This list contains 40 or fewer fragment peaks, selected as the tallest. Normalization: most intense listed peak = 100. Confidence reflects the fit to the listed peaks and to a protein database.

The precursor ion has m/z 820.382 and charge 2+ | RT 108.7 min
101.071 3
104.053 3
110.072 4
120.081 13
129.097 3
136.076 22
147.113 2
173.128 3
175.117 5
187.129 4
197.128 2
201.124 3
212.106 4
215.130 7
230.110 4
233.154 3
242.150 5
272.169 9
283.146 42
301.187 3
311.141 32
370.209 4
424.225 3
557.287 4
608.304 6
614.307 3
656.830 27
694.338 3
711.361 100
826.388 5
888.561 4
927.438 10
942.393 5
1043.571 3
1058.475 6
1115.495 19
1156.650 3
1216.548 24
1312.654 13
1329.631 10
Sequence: YFLTGMTDPGPGMPR
Certainty: 99%
Close rivals: none
Modified residues: none
Chemical formula: C73H110N18O21S2
Share of listed intensity explained: 73%
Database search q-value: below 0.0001
Fragment matches: y1 175.117 | y2 272.169 | y5 557.287 | y6 614.307 | y7 711.361 | y8 826.388 | y9 927.438 | y10 1058.475 | y11 1115.495 | y12 1216.548 | y13 1329.631 | b2 311.141 | b3 424.225 | y7-NH3 694.338 | a2 283.146 | immonium M 104.053 | immonium F 120.081 | immonium Y 136.076

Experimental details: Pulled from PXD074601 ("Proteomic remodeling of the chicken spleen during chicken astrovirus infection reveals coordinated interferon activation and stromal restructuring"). Taxon: Gallus gallus. Experimental condition: strain: specific-pathogen-free White Leghorn; material: spleen; time: 4 days post-infection. Proteolysis: trypsin. Note that the instrument was Q Exactive.